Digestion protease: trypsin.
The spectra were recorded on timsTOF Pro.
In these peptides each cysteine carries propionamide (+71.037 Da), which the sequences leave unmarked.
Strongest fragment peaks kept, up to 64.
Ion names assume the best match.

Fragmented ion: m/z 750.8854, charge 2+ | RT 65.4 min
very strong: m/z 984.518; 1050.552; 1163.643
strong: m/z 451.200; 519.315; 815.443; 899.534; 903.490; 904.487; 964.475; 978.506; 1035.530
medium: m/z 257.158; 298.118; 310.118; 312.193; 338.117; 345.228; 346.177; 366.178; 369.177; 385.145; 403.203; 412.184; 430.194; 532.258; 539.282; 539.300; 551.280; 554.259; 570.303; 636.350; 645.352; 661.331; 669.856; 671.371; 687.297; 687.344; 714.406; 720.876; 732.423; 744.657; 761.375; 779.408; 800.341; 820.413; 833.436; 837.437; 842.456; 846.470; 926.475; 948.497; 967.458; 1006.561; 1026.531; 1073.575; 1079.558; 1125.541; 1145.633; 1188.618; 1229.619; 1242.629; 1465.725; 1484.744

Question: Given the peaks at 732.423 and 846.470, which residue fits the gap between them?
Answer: The match is asparagine (N): gap 114.047, residue mass 114.043.

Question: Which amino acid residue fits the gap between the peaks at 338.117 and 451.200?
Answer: For a gap of 113.083, the match is leucine or isoleucine (L/I), with residue mass 113.084.

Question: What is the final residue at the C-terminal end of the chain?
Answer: Lysine (K).

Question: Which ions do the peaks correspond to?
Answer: y5 = 519.315; y7 +NV = 732.423; y8 +N = 846.470; y9 +G = 903.490; y10 +F = 1050.552; y11 +L = 1163.643; b2 +YC = 338.117; b3 +L = 451.200; y7-H2O = 714.406; y11-H2O = 1145.633; a2 = 310.118

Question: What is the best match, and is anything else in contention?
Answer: YCLFGNNVTLASK
How sure: confident
Alternative assignments: none close

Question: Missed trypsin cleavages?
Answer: No missed sites.

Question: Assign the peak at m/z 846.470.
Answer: m/z 846.470 is labelled y8, which refers to the last 8 residues (NNVTLASK), charge 1+.

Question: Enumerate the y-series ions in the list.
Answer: y5, y7, y8, y9, y10 and y11.

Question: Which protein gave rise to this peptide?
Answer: Guanylate cyclase soluble subunit alpha-2 (GUCY1A2, P33402), residues 634 to 646.